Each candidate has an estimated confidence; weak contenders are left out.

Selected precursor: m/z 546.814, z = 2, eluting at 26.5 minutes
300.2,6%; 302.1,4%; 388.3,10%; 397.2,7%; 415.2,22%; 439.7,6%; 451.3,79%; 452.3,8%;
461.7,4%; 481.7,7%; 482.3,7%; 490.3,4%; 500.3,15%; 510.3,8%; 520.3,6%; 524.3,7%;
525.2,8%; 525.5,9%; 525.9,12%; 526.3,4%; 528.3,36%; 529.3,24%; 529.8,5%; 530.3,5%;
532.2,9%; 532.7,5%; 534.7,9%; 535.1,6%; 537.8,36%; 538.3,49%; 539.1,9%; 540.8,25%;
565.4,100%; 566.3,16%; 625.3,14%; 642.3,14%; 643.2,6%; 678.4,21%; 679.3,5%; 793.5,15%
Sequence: LGEDLNK[TMTpro] [99%]
Modified residues: a TMTpro tag on K7; Backbone bonds with an ion: 5 of 6; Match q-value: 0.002; Protein match: Cytoplasmic dynein 1 heavy chain 1 (DYNC1H1, Q14204); Organism: Homo sapiens
What each peak is:
m/z 565.4: y2
m/z 451.3: y1
m/z 538.3: p-18^2+
m/z 528.3: b5
m/z 415.2: b4
m/z 678.4: y3
m/z 566.3: y2 13C
m/z 793.5: y4
m/z 500.3: a5
m/z 642.3: b6
m/z 625.3: b6-17
m/z 510.3: b5-18
m/z 452.3: y1 13C
m/z 643.2: b6 13C
m/z 300.2: b3
m/z 679.3: y3 13C
m/z 490.3: y6^2+

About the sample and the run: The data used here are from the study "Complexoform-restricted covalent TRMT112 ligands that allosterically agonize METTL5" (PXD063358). Sample species: Homo sapiens. Ramos cells treated with competitors (50 µM, 3 h) then alkyne probes (10 µM, 1 h); lysate click-conjugated to biotin-azide, streptavidin-enriched, on-bead trypsin digest, TMT labelled, fractionated; C18 nanoLC, Orbitrap MS3-based TMT quantification. Experimental condition: strain: Ramos; material: cells; extract: streptavidin enrichment of probe-labelled proteins (protein-directed ABPP); method: TMT multiplex, MS3, Orbitrap; multiplexed conditions: DMSO or competitors FWG-1A, FWG-1B, FWG-2A, FWG-2B (50 µM, 3 h) followed by alkyne probes FWG-3A, FWG-3B, FWG-4A, FWG-4B (10 µM, 1 h); fraction: 04. Enzymatic digestion was performed using trypsin. Fragmented by CID. Low-resolution MS/MS; allow 0.5 m/z on fragment masses.